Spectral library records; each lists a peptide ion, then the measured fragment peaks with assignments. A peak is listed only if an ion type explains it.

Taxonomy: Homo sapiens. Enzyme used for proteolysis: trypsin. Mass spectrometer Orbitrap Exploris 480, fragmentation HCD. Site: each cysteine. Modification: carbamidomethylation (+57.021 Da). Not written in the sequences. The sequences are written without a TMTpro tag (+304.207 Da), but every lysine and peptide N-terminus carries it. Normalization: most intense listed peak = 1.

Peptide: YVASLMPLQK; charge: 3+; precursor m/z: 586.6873
[838.4998, 0.097] b5
[820.4880, 0.088] b5-H2O
[789.5184, 0.085] y4
[725.4151, 0.315] b4
[707.4022, 0.195] b4-H2O
[692.4629, 0.129] y3
[638.3834, 0.193] b3
[579.3764, 0.162] y2
[567.3462, 0.113] b2
[562.3522, 0.150] y2-NH3
[468.2773, 0.152] b1
[451.3191, 0.874] y1
[305.2140, 0.602] tag ion
[136.0755, 1.000] immonium Y
Probability: 0.99

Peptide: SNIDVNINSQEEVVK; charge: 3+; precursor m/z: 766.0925
[1174.6381, 0.089] b8
[1060.5948, 0.192] b7
[947.5113, 0.760] b6
[919.5170, 0.055] a6
[907.5409, 0.111] y5
[889.5312, 0.048] y5-H2O
[833.4683, 0.427] b5
[805.4725, 0.047] a5
[778.4990, 0.196] y4
[734.4000, 1.000] b4
[649.4564, 0.261] y3
[619.3730, 0.250] b3
[591.3782, 0.079] a3
[550.3880, 0.774] y2
[506.2889, 0.273] b2
[451.3195, 0.953] y1
[392.2463, 0.074] b1
[345.1399, 0.071] internal SQE
[305.2142, 0.131] tag ion
[259.0922, 0.075] internal EE
[258.1081, 0.081] internal QE
[241.0817, 0.117] internal EE-H2O
[228.1340, 0.113] internal NI
[216.0977, 0.116] internal SQ
[214.1183, 0.067] internal VN
[202.0821, 0.079] internal NS
[200.1392, 0.081] internal NI-CO
Probability: 0.99

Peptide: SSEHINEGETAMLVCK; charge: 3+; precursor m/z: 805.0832
[1126.6287, 0.056] y7
[1101.5494, 0.034] b7
[1025.5815, 0.078] y6
[972.5071, 0.054] b6
[954.5440, 0.134] y5
[858.4642, 0.241] b5
[830.4704, 0.064] a5
[823.5029, 0.246] y4
[745.3800, 0.674] b4
[730.3530, 0.199] b11++
[727.3713, 0.032] b4-H2O
[721.3474, 0.231] b11-H2O++
[717.3859, 0.186] a4
[710.4189, 0.479] y3
[694.8345, 0.248] b10++
[685.8290, 0.680] b10-H2O++
[644.3104, 0.436] b9++
[635.7986, 0.062] b9-NH3++
[635.3051, 0.044] b9-H2O++
[611.3505, 0.787] y2
[608.3211, 0.893] b3
[590.3102, 0.037] b3-H2O
[580.3265, 0.093] a3
[579.7889, 0.308] b8++
[571.2764, 0.056] b8-NH3++
[551.2785, 0.449] b7++
[486.7571, 0.416] b6++
[479.2780, 0.057] b2
[451.3199, 0.347] y1
[430.1568, 0.038] internal NEGE
[429.7355, 0.234] b5++
[392.2469, 0.049] b1
[373.1935, 1.000] b4++
[364.1893, 0.041] b4-H2O++
[306.1786, 0.033] y2++
[305.2144, 0.122] tag ion
[304.1326, 0.032] internal TAM
[301.1141, 0.061] internal NEG
[245.1319, 0.037] internal ML
[244.0927, 0.105] internal NE
[217.1368, 0.043] internal ML-CO
[110.0713, 0.797] immonium H
Probability: 0.99